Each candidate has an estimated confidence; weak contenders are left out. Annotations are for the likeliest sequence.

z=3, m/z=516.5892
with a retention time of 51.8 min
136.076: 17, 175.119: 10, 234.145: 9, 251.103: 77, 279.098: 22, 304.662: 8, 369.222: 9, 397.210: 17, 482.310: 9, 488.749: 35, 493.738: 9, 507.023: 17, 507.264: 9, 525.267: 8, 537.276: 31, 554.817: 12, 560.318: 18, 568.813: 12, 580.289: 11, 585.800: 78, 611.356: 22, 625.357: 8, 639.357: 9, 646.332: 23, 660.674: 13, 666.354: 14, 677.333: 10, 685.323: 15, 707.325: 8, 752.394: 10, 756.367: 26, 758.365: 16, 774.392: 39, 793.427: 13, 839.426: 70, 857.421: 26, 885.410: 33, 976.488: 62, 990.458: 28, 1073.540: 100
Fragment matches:
  1073.540 y9
  585.800 y10++
  251.103 a2
  839.426 y7
  976.488 y8
  488.749 y8++
  537.276 y9++
  646.332 internal PPHSNI
  279.098 b2
  136.076 immonium Y
  397.210 y3
  752.394 y6
  234.145 y2
  525.267 y4
Peptide call: DYVPPHSNIQYSK
Assignment confidence: high
Modifications: none; Mass error: +2.7 ppm; Intensity explained: 58%; Bonds covered: 9 of 12; Taxon: Toxoplasma gondii; Stretches of unproven order: D1-Y2, N8-I9, S12-K13

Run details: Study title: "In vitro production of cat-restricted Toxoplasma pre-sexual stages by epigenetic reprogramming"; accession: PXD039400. The study's record names Homo sapiens and Toxoplasma gondii RH. Conditions of this sample: strain: RH AP2XII-1 mAID / AP2XI-2 mAID; material: infected human foreskin fibroblast cells; genotype: AP2XII-1 and AP2XI-2 conditional double knockdown (auxin-inducible degron); treatment: indole-3-acetic acid (AP2 depletion); time: 48 h; medium: DMEM with 10% fetal bovine serum. Proteins were subjected to digestion with trypsin. Instrument = Q Exactive HF.